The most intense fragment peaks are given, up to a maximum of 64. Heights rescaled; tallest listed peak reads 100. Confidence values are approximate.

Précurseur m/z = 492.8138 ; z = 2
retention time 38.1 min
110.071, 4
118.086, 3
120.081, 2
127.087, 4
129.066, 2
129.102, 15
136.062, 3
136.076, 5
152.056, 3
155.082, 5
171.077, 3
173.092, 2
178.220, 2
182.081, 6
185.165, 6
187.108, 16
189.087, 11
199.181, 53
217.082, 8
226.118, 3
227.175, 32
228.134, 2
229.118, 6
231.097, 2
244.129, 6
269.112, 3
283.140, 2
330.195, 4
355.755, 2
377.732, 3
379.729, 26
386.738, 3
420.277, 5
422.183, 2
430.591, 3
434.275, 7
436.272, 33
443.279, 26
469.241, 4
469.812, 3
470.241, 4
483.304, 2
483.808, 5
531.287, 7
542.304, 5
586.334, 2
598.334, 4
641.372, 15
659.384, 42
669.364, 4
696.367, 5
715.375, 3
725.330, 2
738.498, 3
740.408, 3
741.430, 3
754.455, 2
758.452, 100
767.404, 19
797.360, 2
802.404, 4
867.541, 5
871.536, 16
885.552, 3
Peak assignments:
- 758.452: y7
- 199.181: a2
- 659.384: y6
- 436.272: y8++
- 227.175: b2
- 379.729: y7++
- 871.536: y8
- 641.372: y6-H2O
- 434.275: b8++
- 531.287: y5
- 229.118: y2-H2O
- 483.808: precursor-H2O++
- 867.541: b8
- 330.195: y6++
- 738.498: b7
- 118.086: y1
- 741.430: y7-NH3
- 129.066: GA internal
Best candidate: LLVKRGAEV
Posterior probability: 99%
Other contenders: nothing close
Modified residues: none
Intensity explained: 61%
From protein: Carbamoyl-phosphate synthase [ammonia], mitochondrial (CPS1, P31327)
Protein positions: 234-242

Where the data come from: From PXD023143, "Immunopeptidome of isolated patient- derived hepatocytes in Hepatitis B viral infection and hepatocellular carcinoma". The material is from Homo sapiens. Recorded for this sample: extract: HLA-I bound peptides (immunoprecipitation). Digestion protocol: none (no protease). Acquisition: HCD on Orbitrap Fusion Lumos.